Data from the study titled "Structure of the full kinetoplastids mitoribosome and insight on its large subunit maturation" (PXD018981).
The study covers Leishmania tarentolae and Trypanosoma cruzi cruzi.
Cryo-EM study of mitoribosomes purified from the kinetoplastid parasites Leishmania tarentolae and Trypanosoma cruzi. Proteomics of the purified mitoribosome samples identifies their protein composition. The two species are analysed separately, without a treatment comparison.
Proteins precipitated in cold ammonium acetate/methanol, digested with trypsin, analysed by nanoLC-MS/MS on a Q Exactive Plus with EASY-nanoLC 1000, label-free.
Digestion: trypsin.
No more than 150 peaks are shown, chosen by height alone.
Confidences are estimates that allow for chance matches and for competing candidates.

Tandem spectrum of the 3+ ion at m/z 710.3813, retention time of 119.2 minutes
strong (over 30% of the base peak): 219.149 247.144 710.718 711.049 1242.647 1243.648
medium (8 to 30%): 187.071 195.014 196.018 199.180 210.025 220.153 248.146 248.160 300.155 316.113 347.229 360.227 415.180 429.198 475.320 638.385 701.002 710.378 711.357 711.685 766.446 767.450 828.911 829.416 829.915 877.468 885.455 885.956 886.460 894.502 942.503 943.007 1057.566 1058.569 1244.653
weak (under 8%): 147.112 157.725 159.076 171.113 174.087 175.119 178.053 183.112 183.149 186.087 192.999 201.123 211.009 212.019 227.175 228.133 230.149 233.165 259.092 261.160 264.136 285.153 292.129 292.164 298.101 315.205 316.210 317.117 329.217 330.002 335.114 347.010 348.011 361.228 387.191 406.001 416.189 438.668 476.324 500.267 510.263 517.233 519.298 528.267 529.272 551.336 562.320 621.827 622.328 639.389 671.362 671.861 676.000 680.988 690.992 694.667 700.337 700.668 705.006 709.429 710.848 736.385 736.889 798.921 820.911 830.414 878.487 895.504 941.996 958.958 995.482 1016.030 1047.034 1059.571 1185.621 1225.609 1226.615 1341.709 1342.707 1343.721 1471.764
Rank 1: VFILGEEVGQYQGAYKVTK
Match probability: 99%
Alternatives: none
Theoretical neutral mass: 2128.1205 Da
Precursor error: +0.8 ppm
Intensity explained: 69%
Backbone bonds with an ion: 14 of 18
Order taken from the database: V1-F2, G5-E7, G13-A14
Interpreted peaks: y1 = 147.11, int GE-CO = 159.08, int LG = 171.11, int VT-H2O = 183.11, int GQ = 186.09, int GE = 187.07, int IL-CO = 199.18, int VT = 201.12, a2 = 219.15, a2 13C = 220.15, int IL = 227.18, y2-H2O = 230.15, int FI-CO = 233.17, b2 = 247.14, b2 13C = 248.15, y2 = 248.16, int EE = 259.09, int FI = 261.16, int QY-CO = 264.14, int VGQ = 285.15, int QY = 292.13, int YK = 292.16, int GEE-H2O = 298.10, int LGE = 300.16, int GEE = 316.11, int GEE 13C = 317.12, y3-H2O = 329.22, y3 = 347.23, b3 = 360.23, b3 13C = 361.23, int GEEV = 415.18, int LGEE = 429.20, y4 = 475.32, y4 13C = 476.32, y11 2+ = 621.83, y11 2+ 13C = 622.33, y5 = 638.39, y5 13C = 639.39, y12 2+ = 671.36, precursor 3+ = 710.38, y7 = 766.45, y7 13C = 767.45, y15 2+ = 828.91, y15 2+ 13C = 829.42, y15 2+ 13C2 = 829.92, y15 2+ 13C3 = 830.41, y8-NH3 = 877.47, y16 2+ = 885.46, y16 2+ 13C = 885.96, y16 2+ 13C2 = 886.46, y8 = 894.50, y8 13C = 895.50, y17 2+ = 942.00, y17 2+ 13C = 942.50, y17 2+ 13C2 = 943.01, y9 = 1057.57, y9 13C = 1058.57, y9 13C2 = 1059.57, y10 = 1185.62, y11-NH3 = 1225.61, y11-NH3 13C = 1226.62, y11 = 1242.65, y11 13C = 1243.65, y11 13C2 = 1244.65, y12 = 1341.71, y12 13C = 1342.71, y12 13C2 = 1343.72